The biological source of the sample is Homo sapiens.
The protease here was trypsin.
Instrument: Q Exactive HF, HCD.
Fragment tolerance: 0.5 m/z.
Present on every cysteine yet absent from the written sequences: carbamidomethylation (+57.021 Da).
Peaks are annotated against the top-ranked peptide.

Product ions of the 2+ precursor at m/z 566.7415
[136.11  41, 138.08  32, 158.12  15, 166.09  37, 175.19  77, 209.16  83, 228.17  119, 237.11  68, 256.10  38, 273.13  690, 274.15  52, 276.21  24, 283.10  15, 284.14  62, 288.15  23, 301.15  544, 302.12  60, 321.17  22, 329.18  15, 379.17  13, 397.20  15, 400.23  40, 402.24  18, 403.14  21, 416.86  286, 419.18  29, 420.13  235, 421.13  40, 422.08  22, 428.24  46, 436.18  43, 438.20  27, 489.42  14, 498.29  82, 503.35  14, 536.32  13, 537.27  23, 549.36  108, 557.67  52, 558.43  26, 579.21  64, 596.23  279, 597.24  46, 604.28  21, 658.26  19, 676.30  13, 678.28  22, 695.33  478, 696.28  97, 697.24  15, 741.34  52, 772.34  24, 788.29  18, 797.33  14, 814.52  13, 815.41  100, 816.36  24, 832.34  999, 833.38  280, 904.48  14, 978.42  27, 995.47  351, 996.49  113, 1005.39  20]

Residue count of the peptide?
Number of residues: 8.

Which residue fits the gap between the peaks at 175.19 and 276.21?
The spacing comes out at 101.02. That corresponds to threonine (T), residue mass 101.05.

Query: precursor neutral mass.
It comes to 1131.468 Da, via (m/z − 1.00728) × 2.

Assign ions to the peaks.
136.11 -> immonium Y, 175.19 -> y1, 273.13 -> a2, 276.21 -> y2, 283.10 -> b2-H2O, 284.14 -> b2-NH3, 301.15 -> b2, 416.86 -> y6^2, 419.18 -> y3-NH3, 420.13 -> b3-H2O, 421.13 -> b3-H2O iso1, 436.18 -> y3, 438.20 -> b3, 498.29 -> y7^2, 537.27 -> b4, 579.21 -> y4-NH3, 596.23 -> y4, 597.24 -> y4 iso1, 678.28 -> y5-NH3, 695.33 -> y5, 696.28 -> y5 iso1, 815.41 -> y6-NH3, 816.36 -> y6-NH3 iso1, 832.34 -> y6, 833.38 -> y6 iso1, 978.42 -> y7-NH3, 995.47 -> y7, 996.49 -> y7 iso1

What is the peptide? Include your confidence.
1) HYHVCCTR, secure